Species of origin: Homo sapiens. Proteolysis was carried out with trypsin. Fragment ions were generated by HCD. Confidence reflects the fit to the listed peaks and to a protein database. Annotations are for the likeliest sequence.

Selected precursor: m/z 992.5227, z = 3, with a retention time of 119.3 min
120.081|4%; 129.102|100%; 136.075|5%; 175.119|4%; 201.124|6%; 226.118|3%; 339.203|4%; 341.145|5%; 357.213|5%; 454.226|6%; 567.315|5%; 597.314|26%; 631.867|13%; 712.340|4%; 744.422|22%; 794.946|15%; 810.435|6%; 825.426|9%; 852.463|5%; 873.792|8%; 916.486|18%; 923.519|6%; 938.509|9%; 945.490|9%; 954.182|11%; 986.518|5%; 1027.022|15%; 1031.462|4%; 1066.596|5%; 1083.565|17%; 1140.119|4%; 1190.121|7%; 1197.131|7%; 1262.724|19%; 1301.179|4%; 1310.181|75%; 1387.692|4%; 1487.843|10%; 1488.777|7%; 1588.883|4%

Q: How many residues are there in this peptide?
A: The peptide is 27 residues long.

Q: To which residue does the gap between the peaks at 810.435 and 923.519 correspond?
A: For a gap of 113.084, the match is leucine or isoleucine (L/I), with residue mass 113.084.

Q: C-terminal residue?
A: It is arginine (R).

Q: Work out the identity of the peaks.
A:
| m/z | ion |
|---|---|
| 175.12 | y1 |
| 597.31 | y5 |
| 712.34 | y6 |
| 825.43 | y7 |
| 938.51 | y8 |
| 1066.60 | y9 |
| 1262.72 | y11 |
| 631.87 | y11 2+ |
| 1487.84 | y14 |
| 744.42 | y14 2+ |
| 1588.88 | y15 |
| 794.95 | y15 2+ |
| 852.46 | y16 2+ |
| 945.49 | y18 2+ |
| 1027.02 | y19 2+ |
| 1083.57 | y20 2+ |
| 1197.13 | y22 2+ |
| 1310.18 | y24 2+ |
| 873.79 | y24 3+ |
| 916.49 | y25 3+ |
| 954.18 | y26 3+ |
| 357.21 | b3 |
| 810.44 | b7 |
| 923.52 | b8 |
| 1190.12 | b22 2+ |
| 1301.18 | y24-H2O 2+ |
| 339.20 | b3-H2O |
| 201.12 | a2 |
| 986.52 | precursor-H2O 3+ |
| 226.12 | PGA internal |
| 341.15 | PEN internal |
| 454.23 | PENI internal |
| 567.32 | PENIL internal |
| 120.08 | immonium F |
| 136.08 | immonium Y |

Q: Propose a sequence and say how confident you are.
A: DLKPENILYADDTPGAPVKIIDFGFAR 99%